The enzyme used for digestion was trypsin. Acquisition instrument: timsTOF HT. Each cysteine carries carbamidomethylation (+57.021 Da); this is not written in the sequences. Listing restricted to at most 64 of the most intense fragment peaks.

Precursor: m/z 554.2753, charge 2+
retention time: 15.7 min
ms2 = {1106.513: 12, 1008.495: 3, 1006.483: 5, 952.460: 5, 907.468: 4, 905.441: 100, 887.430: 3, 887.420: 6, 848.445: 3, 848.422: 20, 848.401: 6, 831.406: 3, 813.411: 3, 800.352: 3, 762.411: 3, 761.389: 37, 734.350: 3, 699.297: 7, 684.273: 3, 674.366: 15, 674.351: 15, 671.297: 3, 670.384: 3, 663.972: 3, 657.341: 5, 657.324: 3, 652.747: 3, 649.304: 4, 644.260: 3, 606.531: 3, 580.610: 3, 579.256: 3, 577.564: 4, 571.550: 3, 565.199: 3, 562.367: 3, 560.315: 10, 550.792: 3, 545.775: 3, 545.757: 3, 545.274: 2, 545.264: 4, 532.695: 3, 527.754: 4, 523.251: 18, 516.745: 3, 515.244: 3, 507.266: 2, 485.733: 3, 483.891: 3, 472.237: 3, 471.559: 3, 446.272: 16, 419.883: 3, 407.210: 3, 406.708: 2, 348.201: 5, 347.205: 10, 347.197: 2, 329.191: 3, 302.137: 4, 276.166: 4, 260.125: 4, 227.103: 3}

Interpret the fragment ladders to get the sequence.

The precursor ion at m/z 554.2753 carries charge 2+, so its neutral mass is 1106.536 Da.

y series, C-terminal residue first, counted from water plus a proton (19.018):
y2 276.166: +257.148 = a gap that may be E + K, or R + T (this step gives no order)
y3 347.205: +71.039 = A
y4 446.272: +99.067 = V
y5 560.315: +114.043 = N
y6 674.351: +114.036 = N
y7 761.389: +87.038 = S
y8 848.422: +87.033 = S
y9 905.441: +57.019 = G
y10 1006.483: +101.042 = T
Difference between MH+ and the last y ion: 101.06 = T

Reading, N- to C-terminus: TTGSSNNVA[gap 257.148] (unresolved stretches are given as masses).

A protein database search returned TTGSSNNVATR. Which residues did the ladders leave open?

257.148 = TR (calculated 257.149)
Whole peptide: calculated 1106.532 Da, measured 1106.536.

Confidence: 99%
Fragment annotation: 260.125 (b3) | 276.166 (y2) | 329.191 (y3-H2O) | 347.205 (y3) | 446.272 (y4) | 545.264 (p-H2O++) | 545.757 (p-NH3++) | 560.315 (y5) | 644.260 (b7-H2O) | 657.324 (y6-NH3) | 674.351 (y6) | 761.389 (y7) | 831.406 (y8-NH3) | 848.422 (y8) | 887.430 (y9-H2O) | 905.441 (y9) | 1006.483 (y10)